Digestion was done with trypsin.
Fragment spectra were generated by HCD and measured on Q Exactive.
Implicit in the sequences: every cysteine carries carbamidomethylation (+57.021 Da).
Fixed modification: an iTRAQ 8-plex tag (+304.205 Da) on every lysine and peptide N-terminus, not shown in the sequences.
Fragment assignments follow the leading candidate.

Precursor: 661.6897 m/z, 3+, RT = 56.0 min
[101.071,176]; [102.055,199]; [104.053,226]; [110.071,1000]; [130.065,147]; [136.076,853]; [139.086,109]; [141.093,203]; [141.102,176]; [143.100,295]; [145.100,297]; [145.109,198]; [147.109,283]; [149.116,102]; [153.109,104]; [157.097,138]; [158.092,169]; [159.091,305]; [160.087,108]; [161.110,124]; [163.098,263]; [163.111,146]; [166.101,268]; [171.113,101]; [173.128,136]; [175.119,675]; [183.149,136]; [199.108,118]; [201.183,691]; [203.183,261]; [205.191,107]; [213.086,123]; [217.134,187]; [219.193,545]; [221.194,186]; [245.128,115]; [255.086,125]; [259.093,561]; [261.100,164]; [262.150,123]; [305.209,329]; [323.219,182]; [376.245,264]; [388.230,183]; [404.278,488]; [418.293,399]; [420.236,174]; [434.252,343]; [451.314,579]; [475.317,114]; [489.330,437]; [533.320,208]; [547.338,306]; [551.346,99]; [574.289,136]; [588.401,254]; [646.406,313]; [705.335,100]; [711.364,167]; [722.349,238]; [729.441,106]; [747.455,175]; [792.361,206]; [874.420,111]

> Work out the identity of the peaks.
175.119 is y1, 388.230 is y3, 574.289 is y5, 705.335 is y6, 792.361 is y7, 434.252 is b1, 547.338 is b2, 646.406 is b3, 747.455 is b4, 158.092 is y1-NH3, 729.441 is b4-H2O, 102.055 is imm E, 104.053 is imm M

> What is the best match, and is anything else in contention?
EIVTPFSISMADVNR (confidence 99%)

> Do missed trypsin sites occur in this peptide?
No site was missed.